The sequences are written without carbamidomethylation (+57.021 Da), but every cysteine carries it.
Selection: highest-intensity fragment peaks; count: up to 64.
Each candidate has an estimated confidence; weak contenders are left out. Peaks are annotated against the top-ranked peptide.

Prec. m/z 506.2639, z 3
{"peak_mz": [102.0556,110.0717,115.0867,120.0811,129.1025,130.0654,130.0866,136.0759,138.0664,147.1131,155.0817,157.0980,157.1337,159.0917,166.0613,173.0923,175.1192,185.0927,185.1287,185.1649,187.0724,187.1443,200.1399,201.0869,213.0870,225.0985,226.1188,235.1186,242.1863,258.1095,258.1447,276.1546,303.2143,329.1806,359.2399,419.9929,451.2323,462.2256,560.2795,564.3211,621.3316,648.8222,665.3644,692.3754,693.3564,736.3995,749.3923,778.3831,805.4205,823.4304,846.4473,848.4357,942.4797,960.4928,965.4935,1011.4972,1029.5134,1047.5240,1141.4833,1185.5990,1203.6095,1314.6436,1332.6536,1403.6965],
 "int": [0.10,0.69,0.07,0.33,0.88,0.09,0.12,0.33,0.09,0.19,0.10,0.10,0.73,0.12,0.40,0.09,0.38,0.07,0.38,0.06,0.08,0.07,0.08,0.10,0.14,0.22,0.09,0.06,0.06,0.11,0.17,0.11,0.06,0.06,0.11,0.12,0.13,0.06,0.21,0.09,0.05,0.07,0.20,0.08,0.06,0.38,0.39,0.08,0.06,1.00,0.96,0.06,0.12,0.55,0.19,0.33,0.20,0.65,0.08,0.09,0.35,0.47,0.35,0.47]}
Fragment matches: {"y1 +R": 175.12, "y3 +FE": 451.23, "y3++": 226.12, "y4 +L": 564.32, "y5 +T": 665.36, "y6 +A": 736.40, "y7 +S": 823.43, "y8 +H": 960.49, "y9 +S": 1047.52, "y11 +GV": 1203.61, "y12 +E": 1332.65, "y13 +A": 1403.70, "b2 +LA": 185.13, "y7-H2O": 805.42, "y8-H2O": 942.48, "y9-H2O": 1029.51, "y11-H2O": 1185.60, "y12-H2O": 1314.64, "a2": 157.13, "int GV-CO": 129.10, "int AT-H2O": 155.08, "int GV": 157.10, "int AT": 173.09, "int EG": 187.07, "int AE": 201.09, "int SH": 225.10, "int AEG": 258.11, "imm. E": 102.06, "imm. H": 110.07, "imm. F": 120.08}
Matches:
1. LAEGVSHSATLFER	confident, 99%
Modified residues: none
Elemental formula: C66H105N19O22
Monoisotopic mass: 1515.7682 Da
Backbone bonds with an ion: 11 of 13
Taxon: Trypanosoma brucei
Observed mass: 1515.770 Da

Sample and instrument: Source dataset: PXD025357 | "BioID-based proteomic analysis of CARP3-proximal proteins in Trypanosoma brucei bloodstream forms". The biological source of the sample is Trypanosoma brucei. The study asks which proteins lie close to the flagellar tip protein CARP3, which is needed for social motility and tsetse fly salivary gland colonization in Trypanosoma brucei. Proteins were cut into peptides with trypsin. MS instrument: Q Exactive. Where isotope peaks gave a fragment's charge, it was converted to its singly charged m/z.